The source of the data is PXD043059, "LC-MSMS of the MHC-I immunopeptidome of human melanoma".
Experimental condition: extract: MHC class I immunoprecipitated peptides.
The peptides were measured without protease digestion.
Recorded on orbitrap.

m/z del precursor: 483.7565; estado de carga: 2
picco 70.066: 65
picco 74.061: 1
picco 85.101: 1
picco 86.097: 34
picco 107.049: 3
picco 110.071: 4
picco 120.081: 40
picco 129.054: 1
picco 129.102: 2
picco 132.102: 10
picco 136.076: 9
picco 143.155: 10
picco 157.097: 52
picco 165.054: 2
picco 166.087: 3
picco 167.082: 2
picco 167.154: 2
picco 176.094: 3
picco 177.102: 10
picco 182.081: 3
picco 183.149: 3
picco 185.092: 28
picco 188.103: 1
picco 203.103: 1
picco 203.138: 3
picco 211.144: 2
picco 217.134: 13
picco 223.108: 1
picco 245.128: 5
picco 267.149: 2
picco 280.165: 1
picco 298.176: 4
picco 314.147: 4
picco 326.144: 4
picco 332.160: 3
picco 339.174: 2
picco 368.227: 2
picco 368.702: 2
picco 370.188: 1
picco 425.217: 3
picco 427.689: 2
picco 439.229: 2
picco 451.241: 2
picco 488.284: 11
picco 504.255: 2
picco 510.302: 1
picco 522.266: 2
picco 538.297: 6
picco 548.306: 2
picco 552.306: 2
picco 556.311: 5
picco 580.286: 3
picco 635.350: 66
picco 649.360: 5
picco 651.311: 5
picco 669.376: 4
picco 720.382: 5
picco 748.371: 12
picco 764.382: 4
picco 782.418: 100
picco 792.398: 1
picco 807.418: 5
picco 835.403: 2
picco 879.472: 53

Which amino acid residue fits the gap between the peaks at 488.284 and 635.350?
Peak-to-peak difference 147.066; matches phenylalanine (F), residue mass 147.068.

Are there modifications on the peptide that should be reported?
Negative.

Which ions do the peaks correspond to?
y1	132.102
y2	203.138
y4	488.284
y5	635.350
y6	782.418
y7	879.472
b2	185.092
b3	332.160
b7	835.403
b2-H2O	167.082
b3-H2O	314.147
a2	157.097
a7	807.418
PF-CO internal	217.134
PF internal	245.128
FFR internal	451.241
FREA internal	504.255
FFRE internal	580.286
imm(P)	70.066
imm(L/I)	86.097
imm(F)	120.081

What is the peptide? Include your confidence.
SPFFREAL
P(correct): 0.99

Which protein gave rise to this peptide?
Zinc finger and BTB domain-containing protein 4 (ZBTB4, Q9P1Z0), residues 52 to 59.